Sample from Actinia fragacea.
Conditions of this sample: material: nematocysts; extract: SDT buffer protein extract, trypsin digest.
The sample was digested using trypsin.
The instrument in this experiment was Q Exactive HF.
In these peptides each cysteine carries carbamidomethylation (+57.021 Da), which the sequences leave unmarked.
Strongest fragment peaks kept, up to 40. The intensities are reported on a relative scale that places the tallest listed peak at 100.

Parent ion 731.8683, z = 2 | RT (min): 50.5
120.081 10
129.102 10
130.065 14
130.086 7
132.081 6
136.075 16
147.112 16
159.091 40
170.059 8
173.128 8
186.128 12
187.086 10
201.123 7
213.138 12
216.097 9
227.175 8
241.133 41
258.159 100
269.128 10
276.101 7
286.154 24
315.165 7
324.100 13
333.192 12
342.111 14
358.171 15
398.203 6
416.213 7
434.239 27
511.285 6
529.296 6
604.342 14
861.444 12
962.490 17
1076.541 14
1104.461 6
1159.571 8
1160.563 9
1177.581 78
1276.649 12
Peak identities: [(147.112, "y1 +K"), (333.192, "y2 +W"), (434.239, "y3 +T"), (604.342, "y5 +GI"), (861.444, "y7 +EQ"), (962.490, "y8 +T"), (1076.541, "y9 +N"), (1177.581, "y10 +T"), (1276.649, "y11 +V"), (286.154, "b2 +WV"), (129.102, "y1-H2O"), (130.086, "y1-NH3"), (1159.571, "y10-H2O"), (1160.563, "y10-NH3"), (258.159, "a2"), (173.128, "internal VT-CO"), (201.123, "internal VT"), (216.097, "internal TN"), (315.165, "internal VTN"), (416.213, "internal VTNT"), (159.091, "imm. W")]
Sequence: WVTNTEQGITWK
Estimated probability: 99%
Other contenders: none close
Mods: none
Formula: C67H99N17O20
Error: -2.2 ppm
Intensity explained: 67%
Backbone bonds with an ion: 9 of 11
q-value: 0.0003
Order taken from the database: E6-Q7, G8-I9